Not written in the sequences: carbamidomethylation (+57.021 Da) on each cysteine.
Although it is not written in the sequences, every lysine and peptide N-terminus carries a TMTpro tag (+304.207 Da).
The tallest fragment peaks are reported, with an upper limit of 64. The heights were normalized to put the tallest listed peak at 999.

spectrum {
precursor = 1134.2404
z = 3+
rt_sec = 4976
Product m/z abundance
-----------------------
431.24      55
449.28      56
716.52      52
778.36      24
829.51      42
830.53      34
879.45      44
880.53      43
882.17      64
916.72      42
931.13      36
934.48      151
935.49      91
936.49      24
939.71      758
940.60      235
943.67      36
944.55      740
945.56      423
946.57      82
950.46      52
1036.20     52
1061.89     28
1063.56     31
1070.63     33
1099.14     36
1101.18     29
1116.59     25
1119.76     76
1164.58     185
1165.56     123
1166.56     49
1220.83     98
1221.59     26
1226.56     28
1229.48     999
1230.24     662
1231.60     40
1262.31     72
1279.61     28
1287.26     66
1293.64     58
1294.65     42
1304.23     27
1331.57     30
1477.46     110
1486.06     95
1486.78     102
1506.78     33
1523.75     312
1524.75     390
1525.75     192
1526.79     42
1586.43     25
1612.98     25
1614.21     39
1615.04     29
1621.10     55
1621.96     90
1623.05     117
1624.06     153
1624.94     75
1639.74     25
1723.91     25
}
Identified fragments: 778.36 (y(6)) | 879.45 (y(7) +T) | 950.46 (y(8) +A) | 1063.56 (y(9) +L) | 1164.58 (y(10) +T) | 1279.61 (y(11) +D) | 1523.75 (y(13) +PF) | 1036.20 (y(15)²⁺ +KD) | 1229.48 (y(18)²⁺ +PCE) | 449.28 (b(2) +GS) | 716.52 (b(5) +PGL) | 829.51 (b(6) +L) | 944.55 (b(7) +D) | 882.17 (b(11)²⁺) | 939.71 (b(12)²⁺ +D) | 1486.06 (b(22)²⁺) | 945.56 (b(7) isotope) | 1165.56 (y(10) isotope)
First choice: GSPGLLDPCEKDPFDTLATMTDQQR
Reliability: firm
Modifications: only the fixed ones | Calculated monoisotopic mass: 3399.6936 Da | Precursor error: +1.7 ppm | Matched intensity: 52% | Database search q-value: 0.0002 | Protein: Zinc finger RNA-binding protein (ZFR, Q96KR1) | Precursor neutral mass: 3399.699 Da

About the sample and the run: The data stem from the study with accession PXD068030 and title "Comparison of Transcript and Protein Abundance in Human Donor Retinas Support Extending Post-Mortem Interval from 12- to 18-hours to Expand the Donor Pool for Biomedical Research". The sample is from Homo sapiens. Sample details: material: retina (macular punch inferior to fovea); mixed in multiplex: post-mortem interval 12 h and 18 h, 7 donors; fraction: high pH fraction 27% acetonitrile. Digested with trypsin. Precursors were fragmented using CID; instrument: Orbitrap Eclipse. The fragment scans are low resolution (about ±0.5 m/z).